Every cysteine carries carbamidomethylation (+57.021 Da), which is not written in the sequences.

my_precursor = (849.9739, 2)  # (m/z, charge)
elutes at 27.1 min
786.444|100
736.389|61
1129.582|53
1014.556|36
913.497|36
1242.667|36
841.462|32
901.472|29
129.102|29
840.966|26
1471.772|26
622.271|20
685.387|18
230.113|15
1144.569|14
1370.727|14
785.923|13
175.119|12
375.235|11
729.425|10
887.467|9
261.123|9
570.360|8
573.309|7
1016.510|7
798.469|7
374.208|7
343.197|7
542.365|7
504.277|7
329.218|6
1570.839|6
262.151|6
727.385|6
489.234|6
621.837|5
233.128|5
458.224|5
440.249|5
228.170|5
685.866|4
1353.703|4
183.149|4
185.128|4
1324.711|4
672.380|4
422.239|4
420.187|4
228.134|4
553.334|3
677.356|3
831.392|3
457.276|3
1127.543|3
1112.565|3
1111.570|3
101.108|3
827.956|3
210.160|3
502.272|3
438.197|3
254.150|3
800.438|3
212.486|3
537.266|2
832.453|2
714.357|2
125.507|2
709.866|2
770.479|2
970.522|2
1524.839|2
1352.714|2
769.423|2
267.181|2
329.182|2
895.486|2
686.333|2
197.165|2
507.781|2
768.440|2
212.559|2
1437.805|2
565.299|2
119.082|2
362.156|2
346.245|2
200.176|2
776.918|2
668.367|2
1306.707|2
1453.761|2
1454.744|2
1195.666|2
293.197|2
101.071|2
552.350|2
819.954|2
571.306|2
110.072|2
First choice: KVTQLDLDGPKELSR
Confidence in the match: 0.99
Mods: none
Calculated monoisotopic mass: 1697.9312 Da
Error: +1.2 ppm
Share of listed intensity explained: 78%
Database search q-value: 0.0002
Protein match: 28 kDa heat- and acid-stable phosphoprotein (PDAP1, Q13442)
Residues: 95-109
Protein's organism: Homo sapiens
Order not shown by the fragments: P10-K11
Ion assignments:
imm Q: 101.071
a1: 101.108
y1: 175.119
a2: 200.176
b2-H2O: 210.160
b2: 228.170
TQ internal: 230.113
y2: 262.151
VTQ internal: 329.182
b3: 329.218
TQL internal: 343.197
y3: 375.235
b4-NH3: 440.249
b4: 457.276
TQLD internal: 458.224
y4: 504.277
y9++: 507.781
a5: 542.365
b5-H2O: 552.350
b5-NH3: 553.334
y10++: 565.299
b5: 570.360
y11++: 621.837
b6-NH3: 668.367
y12-NH3++: 677.356
b6: 685.387
y12++: 685.866
y13-H2O++: 727.385
y6: 729.425
y13++: 736.389
y7-H2O: 768.440
y7-NH3: 769.423
a7: 770.479
y14-H2O++: 776.918
y14++: 785.923
y7: 786.444
b7: 798.469
p-H2O++: 840.966
p-NH3++: 841.462
b8-H2O: 895.486
y8: 901.472
b8: 913.497
b9: 970.522
y9: 1014.556
y10-H2O: 1111.570
y10-NH3: 1112.565
y10: 1129.582
b11: 1195.666
y11: 1242.667
b12-H2O: 1306.707
b12: 1324.711
y12-H2O: 1352.714
y12-NH3: 1353.703
y12: 1370.727
b13: 1437.805
y13-H2O: 1453.761
y13-NH3: 1454.744
y13: 1471.772
y14: 1570.839

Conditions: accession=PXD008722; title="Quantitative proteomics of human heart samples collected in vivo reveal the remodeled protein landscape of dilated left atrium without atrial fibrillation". The sample comes from Homo sapiens. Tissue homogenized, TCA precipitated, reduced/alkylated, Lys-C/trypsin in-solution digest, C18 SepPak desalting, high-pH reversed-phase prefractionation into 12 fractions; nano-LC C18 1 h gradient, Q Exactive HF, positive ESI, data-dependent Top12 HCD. Experimental condition: material: right atrium biopsy; clinical group: mitral valve regurgitation; fraction: 9. Enzyme used for proteolysis: trypsin. Tandem mass spectra were obtained by HCD.